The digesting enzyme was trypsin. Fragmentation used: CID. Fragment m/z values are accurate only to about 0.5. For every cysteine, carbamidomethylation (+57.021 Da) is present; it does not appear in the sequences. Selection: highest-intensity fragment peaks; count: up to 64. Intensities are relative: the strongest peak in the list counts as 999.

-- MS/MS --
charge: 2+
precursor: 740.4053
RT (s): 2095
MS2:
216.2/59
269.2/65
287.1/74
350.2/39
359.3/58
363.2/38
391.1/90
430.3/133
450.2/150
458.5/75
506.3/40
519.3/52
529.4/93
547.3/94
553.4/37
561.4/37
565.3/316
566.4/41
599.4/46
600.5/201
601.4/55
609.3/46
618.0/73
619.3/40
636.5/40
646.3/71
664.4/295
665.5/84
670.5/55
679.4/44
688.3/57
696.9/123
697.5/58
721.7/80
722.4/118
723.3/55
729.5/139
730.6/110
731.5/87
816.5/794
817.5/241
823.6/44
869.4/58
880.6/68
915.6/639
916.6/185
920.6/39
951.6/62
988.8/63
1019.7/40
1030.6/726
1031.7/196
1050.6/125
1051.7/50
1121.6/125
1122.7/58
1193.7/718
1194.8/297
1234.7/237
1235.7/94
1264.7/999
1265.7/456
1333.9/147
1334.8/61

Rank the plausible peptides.
SKAYDVSEAVALVK
Chance of being right: 0.99
Next best: -

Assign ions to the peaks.
359.3,y3
430.3,y4
529.4,y5
600.5,y6
729.5,y7
816.5,y8
915.6,y9
458.5,y9^2+
1030.6,y10
1193.7,y11
1264.7,y12
696.9,y13^2+
216.2,b2
287.1,b3
450.2,b4
565.3,b5
664.4,b6
951.6,b9
1050.6,b10
1121.6,b11
561.4,b11^2+
1234.7,b12
1333.9,b13
269.2,b3-H2O
547.3,b5-H2O
646.3,b6-H2O
636.5,a6
566.4,b5 M+1
601.4,y6 M+1
665.5,b6 M+1
817.5,y8 M+1
916.6,y9 M+1
1031.7,y10 M+1
1051.7,b10 M+1
1122.7,b11 M+1
1194.8,y11 M+1
1235.7,b12 M+1
1265.7,y12 M+1
1334.8,b13 M+1

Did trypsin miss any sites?
Uncut after K2; total 1.

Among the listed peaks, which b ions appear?
b2, b3, b4, b5, b6, b9, b10, b11, b12 and b13.

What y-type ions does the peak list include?
y3, y4, y5, y6, y7, y8, y9, y10, y11, y12 and y13.

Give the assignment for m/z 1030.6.
Ion: y10. m/z: 1030.6. Corresponds to the last 10 residues (DVSEAVALVK), charge 1+.